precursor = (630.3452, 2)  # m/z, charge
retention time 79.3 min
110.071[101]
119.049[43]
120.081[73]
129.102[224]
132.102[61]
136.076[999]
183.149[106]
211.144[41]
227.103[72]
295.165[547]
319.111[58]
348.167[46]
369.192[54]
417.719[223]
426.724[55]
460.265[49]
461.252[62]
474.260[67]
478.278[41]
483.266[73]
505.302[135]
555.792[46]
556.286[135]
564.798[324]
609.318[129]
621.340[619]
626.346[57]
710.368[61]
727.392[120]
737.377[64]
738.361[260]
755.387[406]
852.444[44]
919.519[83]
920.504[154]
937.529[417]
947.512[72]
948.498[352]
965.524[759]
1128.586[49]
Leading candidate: QPRLMEPIYL, 0.99
Chemical formula: C58H94N14O15S
Mass error: +1.2 ppm
Explained intensity: 87%
Cleavages seen: 5 of 9
Taxon: Homo sapiens
Measured neutral mass: 1258.676 Da
Assignments: 132.102 y(1), 136.076 imm Y, 183.149 internal-PI-CO, 211.144 internal-PI, 227.103 internal-EP, 295.165 y(2), 369.192 b(6)-H2O++, 417.719 b(7)-H2O++, 426.724 b(7)++, 474.260 b(8)-H2O++, 478.278 b(4)-NH3, 483.266 b(8)++, 505.302 y(4), 555.792 b(9)-H2O++, 556.286 b(9)-NH3++, 564.798 b(9)++, 609.318 b(5)-NH3, 621.340 p-H2O++, 626.346 b(5), 727.392 a(6), 737.377 b(6)-H2O, 738.361 b(6)-NH3, 755.387 b(6), 852.444 b(7), 937.529 a(8), 947.512 b(8)-H2O, 948.498 b(8)-NH3, 965.524 b(8), 1128.586 b(9)

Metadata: The sample originates from Homo sapiens. Sample details: run type: fraction series; strain: SK-N-MC expressing HLA-A*02:01; material: cells; health: Ewing sarcoma; treatment: interferon gamma; dose: 100 IU/mL; time: 24 h; extract: HLA class I peptides (bb7.2 immunoprecipitation); fraction: 9. Prep note: protease digestion skipped. Fragmentation by HCD; spectra measured on Orbitrap Fusion.